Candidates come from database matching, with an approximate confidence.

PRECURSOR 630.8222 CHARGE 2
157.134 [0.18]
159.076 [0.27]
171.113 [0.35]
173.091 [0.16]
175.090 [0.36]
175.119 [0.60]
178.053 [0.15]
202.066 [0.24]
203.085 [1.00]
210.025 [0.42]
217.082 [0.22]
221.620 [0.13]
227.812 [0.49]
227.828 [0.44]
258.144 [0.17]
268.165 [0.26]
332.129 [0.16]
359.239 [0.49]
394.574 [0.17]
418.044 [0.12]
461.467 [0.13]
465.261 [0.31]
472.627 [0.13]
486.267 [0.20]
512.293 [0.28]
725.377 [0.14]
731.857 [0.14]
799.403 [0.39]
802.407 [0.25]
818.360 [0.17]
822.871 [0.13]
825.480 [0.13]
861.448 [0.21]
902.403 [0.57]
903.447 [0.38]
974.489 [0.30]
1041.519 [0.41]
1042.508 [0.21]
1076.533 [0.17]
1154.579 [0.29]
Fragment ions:
* 175.119 = y1 +R
* 359.239 = y3 +LA
* 465.261 = y8^2
* 203.085 = b2 +AM
* 332.129 = b3 +E
* 902.403 = b8
* 799.403 = y7-NH3
* 175.090 = a2
Hits:
1. AMEIGREDLAR (90%)
Molecular formula: C51H89N17O18S | Bonds covered: 4 of 10 | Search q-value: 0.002 | Residues the ladder does not order: A1-M2, I4-D8, L9-A10

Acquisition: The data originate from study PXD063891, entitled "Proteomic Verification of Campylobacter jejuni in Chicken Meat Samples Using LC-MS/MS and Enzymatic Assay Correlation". Conditions of this sample: material: bacterial colonies isolated from retail chicken meat; medium: selective agar, microaerobic, 37 °C; extract: whole-cell lysate, in-gel trypsin digest. Proteolytic enzyme: trypsin. Mass spectrometer used: Orbitrap Exploris 240.